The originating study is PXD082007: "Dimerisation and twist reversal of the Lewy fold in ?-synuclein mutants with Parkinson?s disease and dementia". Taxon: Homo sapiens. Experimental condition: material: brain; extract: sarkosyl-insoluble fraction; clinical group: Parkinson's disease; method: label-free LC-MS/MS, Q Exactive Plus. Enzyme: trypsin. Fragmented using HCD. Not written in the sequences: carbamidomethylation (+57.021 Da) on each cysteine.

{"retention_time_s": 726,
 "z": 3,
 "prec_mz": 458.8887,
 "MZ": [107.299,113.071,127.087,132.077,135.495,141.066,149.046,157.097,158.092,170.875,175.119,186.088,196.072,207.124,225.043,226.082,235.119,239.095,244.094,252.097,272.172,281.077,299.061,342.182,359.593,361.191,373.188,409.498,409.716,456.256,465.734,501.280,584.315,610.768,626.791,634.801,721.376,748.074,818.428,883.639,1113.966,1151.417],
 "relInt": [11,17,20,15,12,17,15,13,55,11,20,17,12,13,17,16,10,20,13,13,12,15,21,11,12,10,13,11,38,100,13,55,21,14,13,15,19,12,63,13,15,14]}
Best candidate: NAENQPHQPSPR - 99%
Formula: C56H87N21O20 | Calculated monoisotopic mass: 1373.6436 Da | Matched intensity: 50% | Cleavages seen: 7 of 11 | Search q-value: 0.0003 | Protein match: Regulating synaptic membrane exocytosis protein 1 (RIMS1, Q86UR5) | Protein positions: 72-83 | Organism: Homo sapiens
Fragment annotation:
158.092: a2
175.119: y1
186.088: b2
207.124: int(PH-CO)
226.082: int(EN-H2O)
235.119: int(PH)
244.094: int(EN)
272.172: y2
342.182: y3-NH3
361.191: y6++
409.716: y7++
456.256: y4
584.315: y5
721.376: y6
818.428: y7